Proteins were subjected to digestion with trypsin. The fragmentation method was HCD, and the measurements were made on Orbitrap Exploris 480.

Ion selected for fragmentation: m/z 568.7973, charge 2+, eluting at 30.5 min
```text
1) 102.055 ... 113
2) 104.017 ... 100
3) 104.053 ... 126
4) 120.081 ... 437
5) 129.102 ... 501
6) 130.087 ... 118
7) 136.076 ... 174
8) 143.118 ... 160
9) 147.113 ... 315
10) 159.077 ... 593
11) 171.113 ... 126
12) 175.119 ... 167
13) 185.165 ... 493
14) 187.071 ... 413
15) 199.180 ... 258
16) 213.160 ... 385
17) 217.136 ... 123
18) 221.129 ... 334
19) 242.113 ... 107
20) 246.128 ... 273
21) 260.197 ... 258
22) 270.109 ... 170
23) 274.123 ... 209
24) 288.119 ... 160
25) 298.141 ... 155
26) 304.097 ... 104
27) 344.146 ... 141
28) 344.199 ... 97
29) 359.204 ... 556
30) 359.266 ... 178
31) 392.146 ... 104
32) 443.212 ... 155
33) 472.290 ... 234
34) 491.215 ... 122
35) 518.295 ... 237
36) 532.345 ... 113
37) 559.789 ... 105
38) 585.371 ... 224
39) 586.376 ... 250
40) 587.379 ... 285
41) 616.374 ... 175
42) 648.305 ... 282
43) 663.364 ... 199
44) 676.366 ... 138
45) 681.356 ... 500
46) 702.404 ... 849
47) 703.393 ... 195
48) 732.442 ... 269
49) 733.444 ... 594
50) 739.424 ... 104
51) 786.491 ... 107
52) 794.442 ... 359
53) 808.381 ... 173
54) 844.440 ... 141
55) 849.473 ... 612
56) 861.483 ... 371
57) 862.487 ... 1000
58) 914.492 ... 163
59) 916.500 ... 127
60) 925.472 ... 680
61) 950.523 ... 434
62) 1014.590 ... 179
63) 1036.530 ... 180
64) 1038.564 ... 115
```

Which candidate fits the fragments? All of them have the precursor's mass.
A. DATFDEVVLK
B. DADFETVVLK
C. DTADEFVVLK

DATFDEVVLK, option A. Matched b and y ions stand at 9 for A, 5 for B and 5 for C.

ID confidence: 99%
Peak identities: 102.055 = E immonium | 120.081 = F immonium | 129.102 = y1-H2O | 130.087 = y1-NH3 | 147.113 = y1 | 159.077 = a2 | 187.071 = b2 | 260.197 = y2 | 270.109 = b3-H2O | 288.119 = b3 | 344.146 = int. DEV | 359.266 = y3 | 392.146 = int. FDE | 443.212 = int. DEVV | 491.215 = int. FDEV | 559.789 = precursor-H2O²⁺ | 587.379 = y5 | 702.404 = y6 | 849.473 = y7 | 950.523 = y8